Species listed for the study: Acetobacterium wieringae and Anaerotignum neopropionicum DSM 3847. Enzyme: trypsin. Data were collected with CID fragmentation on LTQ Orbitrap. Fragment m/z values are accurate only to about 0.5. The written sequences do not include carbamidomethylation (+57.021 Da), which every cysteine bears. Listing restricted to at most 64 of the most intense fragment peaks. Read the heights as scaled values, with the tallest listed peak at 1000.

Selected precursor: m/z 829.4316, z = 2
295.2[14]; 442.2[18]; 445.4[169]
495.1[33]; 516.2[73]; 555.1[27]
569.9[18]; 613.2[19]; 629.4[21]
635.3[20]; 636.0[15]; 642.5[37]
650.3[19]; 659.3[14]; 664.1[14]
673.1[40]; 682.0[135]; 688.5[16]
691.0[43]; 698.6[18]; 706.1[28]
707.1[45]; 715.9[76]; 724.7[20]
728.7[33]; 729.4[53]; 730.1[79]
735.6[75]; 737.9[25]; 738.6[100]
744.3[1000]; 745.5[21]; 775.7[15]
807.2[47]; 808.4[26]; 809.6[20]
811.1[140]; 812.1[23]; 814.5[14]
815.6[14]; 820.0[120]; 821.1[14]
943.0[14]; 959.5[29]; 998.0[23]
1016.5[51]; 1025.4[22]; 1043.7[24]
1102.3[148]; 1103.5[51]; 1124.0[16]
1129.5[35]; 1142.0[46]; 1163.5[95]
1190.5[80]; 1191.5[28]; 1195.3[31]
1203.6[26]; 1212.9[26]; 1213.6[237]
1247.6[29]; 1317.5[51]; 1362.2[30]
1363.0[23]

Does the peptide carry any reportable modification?
None to report.

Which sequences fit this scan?
1. AVPNLFGGSADLAPSNK	very strong, 99%

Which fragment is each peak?
445.4 y4, 495.1 b5, 516.2 y5, 629.4 y6, 642.5 b6, 744.3 y7, 745.5 y7 iso1, 959.5 y10, 1016.5 y11, 1163.5 y12, 1213.6 b13

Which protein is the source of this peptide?
Transketolase (tkt, A0A136WCQ8, Anaerotignum neopropionicum), residues 368 to 384.

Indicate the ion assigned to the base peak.
The peak at m/z 744.3 is y7: the last 7 residues (DLAPSNK), charge 1+.